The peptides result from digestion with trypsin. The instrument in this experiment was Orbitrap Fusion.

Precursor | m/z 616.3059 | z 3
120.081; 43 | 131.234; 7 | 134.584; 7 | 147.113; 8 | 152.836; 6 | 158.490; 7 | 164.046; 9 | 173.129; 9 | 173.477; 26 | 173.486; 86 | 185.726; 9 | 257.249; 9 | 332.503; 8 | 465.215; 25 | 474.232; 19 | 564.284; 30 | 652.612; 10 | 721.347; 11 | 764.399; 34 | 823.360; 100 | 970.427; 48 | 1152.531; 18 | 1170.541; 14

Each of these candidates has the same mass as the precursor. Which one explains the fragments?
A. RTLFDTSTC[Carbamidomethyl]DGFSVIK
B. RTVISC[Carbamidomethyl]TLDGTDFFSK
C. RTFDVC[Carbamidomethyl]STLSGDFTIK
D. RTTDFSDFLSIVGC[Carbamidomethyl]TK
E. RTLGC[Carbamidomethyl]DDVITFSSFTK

Option: D; peptide: RTTDFSDFLSIVGC[Carbamidomethyl]TK.

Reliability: very strong, 99%
Peak labels: 823.360 -> b7, 970.427 -> b8, 120.081 -> Imm-F, 764.399 -> y7, 564.284 -> y5, 465.215 -> y4, 474.232 -> b4, 1152.531 -> b10-H2O, 1170.541 -> b10, 147.113 -> y1